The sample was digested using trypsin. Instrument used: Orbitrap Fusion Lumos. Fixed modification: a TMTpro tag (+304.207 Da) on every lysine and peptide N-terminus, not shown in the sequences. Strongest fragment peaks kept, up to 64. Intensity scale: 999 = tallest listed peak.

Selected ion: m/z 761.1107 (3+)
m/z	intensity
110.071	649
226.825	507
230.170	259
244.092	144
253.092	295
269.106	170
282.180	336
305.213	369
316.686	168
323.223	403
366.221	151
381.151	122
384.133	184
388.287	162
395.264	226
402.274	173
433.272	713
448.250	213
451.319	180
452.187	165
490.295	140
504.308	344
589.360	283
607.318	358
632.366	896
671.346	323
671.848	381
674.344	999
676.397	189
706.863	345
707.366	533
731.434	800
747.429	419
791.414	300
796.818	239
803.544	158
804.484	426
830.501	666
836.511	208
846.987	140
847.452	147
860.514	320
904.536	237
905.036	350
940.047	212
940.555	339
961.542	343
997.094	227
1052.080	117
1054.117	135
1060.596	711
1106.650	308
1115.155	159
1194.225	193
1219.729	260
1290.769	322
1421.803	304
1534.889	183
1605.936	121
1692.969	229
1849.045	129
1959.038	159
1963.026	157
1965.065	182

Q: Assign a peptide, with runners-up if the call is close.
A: QGVSALMALKPETATR
Probability: 99%

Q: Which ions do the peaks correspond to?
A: 448.250 (y4); 674.344 (y6); 1106.650 (y7); 1219.729 (y8); 1290.769 (y9); 1421.803 (y10); 1534.889 (y11); 1605.936 (y12); 1692.969 (y13); 846.987 (y13^2+); 1849.045 (y15); 433.272 (b1); 490.295 (b2); 589.360 (b3); 676.397 (b4); 747.429 (b5); 860.514 (b6); 804.484 (b10^2+); 1054.117 (b15^2+); 305.213 (tag ion)

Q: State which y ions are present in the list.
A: y4, y6, y7, y8, y9, y10, y11, y12, y13 and y15.

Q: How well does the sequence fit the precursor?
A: The calculated m/z comes out at 761.1113, for an error of -0.8 ppm.